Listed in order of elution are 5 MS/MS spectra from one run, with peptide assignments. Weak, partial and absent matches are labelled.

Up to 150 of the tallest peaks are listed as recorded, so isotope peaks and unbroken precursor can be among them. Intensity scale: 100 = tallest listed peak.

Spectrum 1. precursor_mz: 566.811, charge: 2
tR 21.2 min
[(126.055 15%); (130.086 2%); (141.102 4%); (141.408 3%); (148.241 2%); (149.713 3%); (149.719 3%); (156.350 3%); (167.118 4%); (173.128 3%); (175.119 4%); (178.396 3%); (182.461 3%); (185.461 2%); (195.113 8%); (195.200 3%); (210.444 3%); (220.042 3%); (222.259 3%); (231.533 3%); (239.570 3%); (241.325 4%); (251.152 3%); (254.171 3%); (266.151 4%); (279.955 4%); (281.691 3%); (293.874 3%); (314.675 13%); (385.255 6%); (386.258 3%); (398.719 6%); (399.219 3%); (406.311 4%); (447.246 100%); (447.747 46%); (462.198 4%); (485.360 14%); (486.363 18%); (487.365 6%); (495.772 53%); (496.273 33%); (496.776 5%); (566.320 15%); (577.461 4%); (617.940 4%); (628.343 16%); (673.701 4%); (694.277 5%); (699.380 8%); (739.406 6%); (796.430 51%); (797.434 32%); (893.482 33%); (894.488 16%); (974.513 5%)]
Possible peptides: {"AAPPPAPVQER": "very likely, 95%"}
Modifications: none
Chemical formula: C50H81N15O15
Calculated monoisotopic mass: 1131.6037 Da
Share of listed intensity explained: 71%
Bond coverage: 6 of 10
Fragment assignments: 175.119 -> y1; 628.343 -> y5; 314.675 -> y5++; 699.380 -> y6; 796.430 -> y7; 398.719 -> y7++; 893.482 -> y8; 447.246 -> y8++; 495.772 -> y9++; 167.118 -> internal PP-CO; 195.113 -> internal PP; 266.151 -> internal APP; 399.219 -> y7++ isotope; 447.747 -> y8++ isotope; 496.273 -> y9++ isotope; 496.776 -> y9++ 2nd isotope; 797.434 -> y7 isotope; 894.488 -> y8 isotope

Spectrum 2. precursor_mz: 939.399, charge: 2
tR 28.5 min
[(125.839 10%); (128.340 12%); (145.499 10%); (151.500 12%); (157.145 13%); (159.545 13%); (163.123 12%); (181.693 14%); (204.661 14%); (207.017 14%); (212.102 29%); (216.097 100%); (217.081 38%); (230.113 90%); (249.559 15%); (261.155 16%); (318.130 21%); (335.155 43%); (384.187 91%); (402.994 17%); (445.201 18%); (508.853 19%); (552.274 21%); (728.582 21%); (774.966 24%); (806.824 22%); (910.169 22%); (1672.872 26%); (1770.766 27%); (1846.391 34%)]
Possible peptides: unidentified

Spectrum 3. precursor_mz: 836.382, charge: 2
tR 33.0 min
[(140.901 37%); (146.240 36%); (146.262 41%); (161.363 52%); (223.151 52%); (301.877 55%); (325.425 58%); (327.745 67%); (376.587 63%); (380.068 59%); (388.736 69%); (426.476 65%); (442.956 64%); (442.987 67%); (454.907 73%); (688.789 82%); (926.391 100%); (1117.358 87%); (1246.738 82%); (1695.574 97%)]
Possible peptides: no peptide assigned

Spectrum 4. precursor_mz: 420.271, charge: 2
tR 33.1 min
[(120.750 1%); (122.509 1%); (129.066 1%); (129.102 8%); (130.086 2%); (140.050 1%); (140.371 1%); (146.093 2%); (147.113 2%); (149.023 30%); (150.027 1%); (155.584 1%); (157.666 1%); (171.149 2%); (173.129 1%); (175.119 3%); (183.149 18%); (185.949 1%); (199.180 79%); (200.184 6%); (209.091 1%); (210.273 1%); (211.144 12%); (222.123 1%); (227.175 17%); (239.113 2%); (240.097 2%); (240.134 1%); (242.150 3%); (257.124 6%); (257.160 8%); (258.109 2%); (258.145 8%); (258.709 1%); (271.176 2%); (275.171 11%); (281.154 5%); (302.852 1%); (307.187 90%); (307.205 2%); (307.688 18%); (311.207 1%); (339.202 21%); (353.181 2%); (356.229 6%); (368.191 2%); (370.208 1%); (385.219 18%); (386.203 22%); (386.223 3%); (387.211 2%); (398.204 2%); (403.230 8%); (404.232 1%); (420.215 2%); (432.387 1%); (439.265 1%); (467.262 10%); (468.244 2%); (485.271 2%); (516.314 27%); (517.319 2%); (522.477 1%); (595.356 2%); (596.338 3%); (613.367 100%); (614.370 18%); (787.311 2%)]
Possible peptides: {"LLPLQQK": "very likely, 90%"}
Modifications: none
Chemical formula: C39H70N10O10
Calculated monoisotopic mass: 838.5276 Da
Share of listed intensity explained: 85%
Bond coverage: 5 of 6
Fragment assignments: 147.113 -> y1; 275.171 -> y2; 403.230 -> y3; 516.314 -> y4; 613.367 -> y5; 307.187 -> y5++; 227.175 -> b2; 129.102 -> y1-H2O; 130.086 -> y1-NH3; 257.160 -> y2-H2O; 258.145 -> y2-NH3; 385.219 -> y3-H2O; 386.203 -> y3-NH3; 596.338 -> y5-NH3; 199.180 -> a2; 183.149 -> internal LP-CO; 211.144 -> internal LP; 242.150 -> internal LQ; 257.124 -> internal QQ; 339.202 -> internal PLQ; 370.208 -> internal LQQ; 467.262 -> internal PLQQ; 200.184 -> a2 isotope; 307.688 -> y5++ isotope; 386.223 -> y3-H2O isotope; 404.232 -> y3 isotope; 517.319 -> y4 isotope; 614.370 -> y5 isotope

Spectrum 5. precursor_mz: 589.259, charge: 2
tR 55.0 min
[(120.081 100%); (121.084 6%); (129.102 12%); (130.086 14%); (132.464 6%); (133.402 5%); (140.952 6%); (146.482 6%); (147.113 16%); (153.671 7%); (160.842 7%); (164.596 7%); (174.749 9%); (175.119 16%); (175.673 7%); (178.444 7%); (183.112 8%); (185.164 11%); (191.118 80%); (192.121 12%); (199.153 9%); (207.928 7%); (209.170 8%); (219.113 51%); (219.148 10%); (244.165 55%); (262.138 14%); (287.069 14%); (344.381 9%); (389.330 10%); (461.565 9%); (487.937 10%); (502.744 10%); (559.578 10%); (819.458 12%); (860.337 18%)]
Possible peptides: no reliable match

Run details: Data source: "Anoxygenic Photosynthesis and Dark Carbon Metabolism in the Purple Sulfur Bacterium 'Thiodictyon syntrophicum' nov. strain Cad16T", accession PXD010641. The sample under study is from Candidatus Thiodictyon syntrophicum str. Cad16. Conditions of this sample: strain: Cad16T; genome: GCA_002813775.1; material: cells from in situ dialysis bag culture; medium: autotrophic Pfennig's medium II; setting: Lake Cadagno chemocline, in situ. The proteins had been digested by trypsin. Mass spectrometer Q Exactive, fragmentation HCD.